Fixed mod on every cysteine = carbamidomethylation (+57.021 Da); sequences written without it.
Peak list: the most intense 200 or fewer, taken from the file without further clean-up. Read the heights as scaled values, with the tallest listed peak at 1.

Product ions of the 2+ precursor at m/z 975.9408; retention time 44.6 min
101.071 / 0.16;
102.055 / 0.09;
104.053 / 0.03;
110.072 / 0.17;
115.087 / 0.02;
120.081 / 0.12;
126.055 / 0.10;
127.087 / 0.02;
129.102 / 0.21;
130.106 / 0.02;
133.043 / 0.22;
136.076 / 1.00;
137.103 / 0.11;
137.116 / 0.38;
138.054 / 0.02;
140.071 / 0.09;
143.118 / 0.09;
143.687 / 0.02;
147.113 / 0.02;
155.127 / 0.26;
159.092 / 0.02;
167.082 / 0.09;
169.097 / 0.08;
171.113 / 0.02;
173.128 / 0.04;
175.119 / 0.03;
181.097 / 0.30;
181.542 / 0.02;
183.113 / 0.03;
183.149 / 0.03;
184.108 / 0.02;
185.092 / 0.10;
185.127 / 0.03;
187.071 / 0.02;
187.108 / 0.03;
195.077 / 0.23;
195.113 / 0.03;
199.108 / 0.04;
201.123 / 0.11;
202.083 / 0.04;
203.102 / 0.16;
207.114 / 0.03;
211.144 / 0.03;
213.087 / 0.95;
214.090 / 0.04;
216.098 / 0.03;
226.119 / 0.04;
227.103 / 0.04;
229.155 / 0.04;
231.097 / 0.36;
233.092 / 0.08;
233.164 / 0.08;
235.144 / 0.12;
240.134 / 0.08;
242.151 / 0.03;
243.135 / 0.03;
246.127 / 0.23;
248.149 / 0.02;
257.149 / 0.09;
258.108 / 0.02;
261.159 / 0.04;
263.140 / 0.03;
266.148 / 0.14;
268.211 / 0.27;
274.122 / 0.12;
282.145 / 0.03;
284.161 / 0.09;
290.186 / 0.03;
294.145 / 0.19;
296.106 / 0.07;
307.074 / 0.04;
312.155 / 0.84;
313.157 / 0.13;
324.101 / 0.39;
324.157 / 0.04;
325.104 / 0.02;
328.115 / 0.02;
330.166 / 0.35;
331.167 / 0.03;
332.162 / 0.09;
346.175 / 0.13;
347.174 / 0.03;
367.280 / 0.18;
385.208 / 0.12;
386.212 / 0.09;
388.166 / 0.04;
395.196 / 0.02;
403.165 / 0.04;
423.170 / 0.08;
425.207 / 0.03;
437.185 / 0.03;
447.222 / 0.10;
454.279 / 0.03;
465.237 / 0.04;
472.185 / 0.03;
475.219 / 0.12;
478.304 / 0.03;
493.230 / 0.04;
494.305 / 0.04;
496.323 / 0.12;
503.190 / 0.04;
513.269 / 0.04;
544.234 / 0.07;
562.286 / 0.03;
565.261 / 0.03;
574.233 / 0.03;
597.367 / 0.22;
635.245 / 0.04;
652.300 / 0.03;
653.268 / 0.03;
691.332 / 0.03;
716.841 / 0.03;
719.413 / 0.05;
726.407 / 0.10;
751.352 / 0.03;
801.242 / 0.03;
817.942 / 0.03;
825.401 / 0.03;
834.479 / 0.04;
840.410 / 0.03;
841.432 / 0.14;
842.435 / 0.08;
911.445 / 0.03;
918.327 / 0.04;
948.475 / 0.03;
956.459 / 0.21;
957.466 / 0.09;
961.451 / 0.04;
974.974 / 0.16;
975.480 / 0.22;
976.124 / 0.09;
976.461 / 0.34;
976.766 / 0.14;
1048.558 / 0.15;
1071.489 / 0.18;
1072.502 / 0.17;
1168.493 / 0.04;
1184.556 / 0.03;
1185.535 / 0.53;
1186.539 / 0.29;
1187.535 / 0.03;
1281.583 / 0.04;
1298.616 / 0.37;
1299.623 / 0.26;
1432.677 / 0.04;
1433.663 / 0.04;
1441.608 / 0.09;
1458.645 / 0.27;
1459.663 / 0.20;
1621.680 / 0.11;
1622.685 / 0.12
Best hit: ETVYCLNDDDETEVLK[Label:13C(6)15N(2)]
How sure: secure
Modified residues: a heavy SILAC label on K16 | Precursor mass error: +0.8 ppm | Matched intensity: 60% | Bond coverage: 14 of 15 | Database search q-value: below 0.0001 | Taxon: Homo sapiens | Residues whose order the peaks leave open: E1-T2
Explained peaks: 155.127: y1 | 268.211: y2 | 367.280: y3 | 496.323: y4 | 597.367: y5 | 726.407: y6 | 841.432: y7 | 956.459: y8 | 1071.489: y9 | 1185.535: y10 | 1298.616: y11 | 1458.645: y12 | 231.097: b2 | 330.166: b3 | 493.230: b4 | 653.268: b5 | 137.116: y1-H2O | 478.304: y4-H2O | 1168.493: y10-NH3 | 1281.583: y11-NH3 | 1441.608: y12-NH3 | 213.087: b2-H2O | 312.155: b3-H2O | 475.219: b4-H2O | 635.245: b5-H2O | 102.055: a1 | 203.102: a2 | 465.237: a4 | 173.128: int TV-CO | 183.113: int TV-H2O | 201.123: int TV | 235.144: int VY-CO | 246.127: int CL-CO | 263.140: int VY | 274.122: int CL | 296.106: int YC-CO | 324.101: int YC | 388.166: int CLN | 423.170: int VYC | 437.185: int YCL | 503.190: int CLND | 133.043: immonium C(cam) | 136.076: immonium Y | 214.090: b2-H2O iso1 | 313.157: b3-H2O iso1 | 325.104: int YC iso1 | 331.167: b3 iso1 | 842.435: y7 iso1 | 957.466: y8 iso1 | 1072.502: y9 iso1 | 1186.539: y10 iso1 | 1187.535: y10 iso2 | 1299.623: y11 iso1

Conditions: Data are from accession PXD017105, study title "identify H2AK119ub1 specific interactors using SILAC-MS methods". The biological material was derived from Homo sapiens. Conditions of this sample: strain: HEK293T; material: nuclear extract pull-down; extract: mononucleosome pull-down, in-gel digest; bait: H2AK119ub1 mononucleosome and unmodified H2A mononucleosome mixed. Cleaved with trypsin. The instrument in this experiment was Q Exactive; ions were fragmented by HCD.